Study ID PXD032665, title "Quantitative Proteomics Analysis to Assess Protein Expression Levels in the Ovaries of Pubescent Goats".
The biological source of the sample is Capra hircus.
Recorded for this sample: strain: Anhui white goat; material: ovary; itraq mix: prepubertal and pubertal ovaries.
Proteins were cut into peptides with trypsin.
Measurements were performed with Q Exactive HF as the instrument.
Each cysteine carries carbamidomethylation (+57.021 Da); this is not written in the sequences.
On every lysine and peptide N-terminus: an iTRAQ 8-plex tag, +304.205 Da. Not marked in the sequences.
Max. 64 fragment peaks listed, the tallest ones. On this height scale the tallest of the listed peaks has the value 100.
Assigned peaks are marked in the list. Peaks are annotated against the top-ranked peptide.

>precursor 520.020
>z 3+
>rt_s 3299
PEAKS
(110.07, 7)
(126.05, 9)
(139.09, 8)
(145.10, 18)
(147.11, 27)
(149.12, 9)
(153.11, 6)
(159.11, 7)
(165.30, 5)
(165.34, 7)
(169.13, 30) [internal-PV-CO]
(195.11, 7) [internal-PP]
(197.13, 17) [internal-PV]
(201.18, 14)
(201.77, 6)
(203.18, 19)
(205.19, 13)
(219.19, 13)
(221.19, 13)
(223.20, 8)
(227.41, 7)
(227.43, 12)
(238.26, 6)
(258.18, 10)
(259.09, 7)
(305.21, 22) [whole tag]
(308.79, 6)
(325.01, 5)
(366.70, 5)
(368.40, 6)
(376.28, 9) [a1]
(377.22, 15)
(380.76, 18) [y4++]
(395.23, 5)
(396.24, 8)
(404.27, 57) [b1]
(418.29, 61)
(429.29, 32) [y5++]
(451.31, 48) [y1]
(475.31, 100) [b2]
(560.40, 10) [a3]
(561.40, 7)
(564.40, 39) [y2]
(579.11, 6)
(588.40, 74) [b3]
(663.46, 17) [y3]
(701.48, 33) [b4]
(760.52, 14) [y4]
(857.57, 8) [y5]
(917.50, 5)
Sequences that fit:
1. VALLPPVLK (prob. 99%)
Modifications: only the fixed ones; Formula: C61[13C]14H132N16[15N]2O16; Calculated monoisotopic mass: 1557.0479 Da; Explained intensity: 60%; Bonds covered: 8 of 8; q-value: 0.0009